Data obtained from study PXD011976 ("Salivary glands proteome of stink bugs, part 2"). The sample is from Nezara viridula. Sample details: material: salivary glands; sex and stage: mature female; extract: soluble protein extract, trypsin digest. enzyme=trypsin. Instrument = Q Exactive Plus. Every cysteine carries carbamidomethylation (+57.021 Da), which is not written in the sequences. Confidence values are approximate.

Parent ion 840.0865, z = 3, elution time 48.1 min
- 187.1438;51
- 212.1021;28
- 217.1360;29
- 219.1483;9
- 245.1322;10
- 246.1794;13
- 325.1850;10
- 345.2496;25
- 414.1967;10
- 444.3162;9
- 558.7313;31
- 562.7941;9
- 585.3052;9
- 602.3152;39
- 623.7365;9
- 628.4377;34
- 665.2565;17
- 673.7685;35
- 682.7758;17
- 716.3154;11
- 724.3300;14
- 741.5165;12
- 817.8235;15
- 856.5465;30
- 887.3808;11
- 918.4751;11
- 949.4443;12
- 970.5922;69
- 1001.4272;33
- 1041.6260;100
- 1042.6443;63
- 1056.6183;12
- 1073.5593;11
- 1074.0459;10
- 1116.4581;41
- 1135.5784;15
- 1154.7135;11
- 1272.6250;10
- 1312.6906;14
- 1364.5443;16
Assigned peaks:
ion	m/z
y2 +VK	246.18
y3 +V	345.25
y4 +V	444.32
y6 +AL	628.44
y7 +I	741.52
y8 +D	856.55
y9 +N	970.59
y10 +A	1041.63
y11 +L	1154.71
b6	724.33
b7 +Y	887.38
b8 +N	1001.43
b9 +D	1116.46
b9^2+	558.73
b11 +M[+15.9949]T	1364.54
b11^2+	682.78
b10-NH3^2+	623.74
b11-H2O^2+	673.77
a2	187.14
internal LAND	414.20
Top candidate: TIEHENYNDM[+15.9949]TLANDIALVVVK
Confidence: 0.99
Modifications: oxidation on M10; Elemental formula: C109H176N28O38S; Monoisotopic mass: 2517.2421 Da; Mass error: -1.8 ppm; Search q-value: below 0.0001; From protein: Peptidase S1 domain-containing protein (NEZAVI_LOCUS1506, A0A9P0H1Y2); Organism: Nezara viridula; Observed mass: 2517.238 Da; Residues whose order the peaks leave open: T1-N6, M10-T11, A17-L18, V21-K22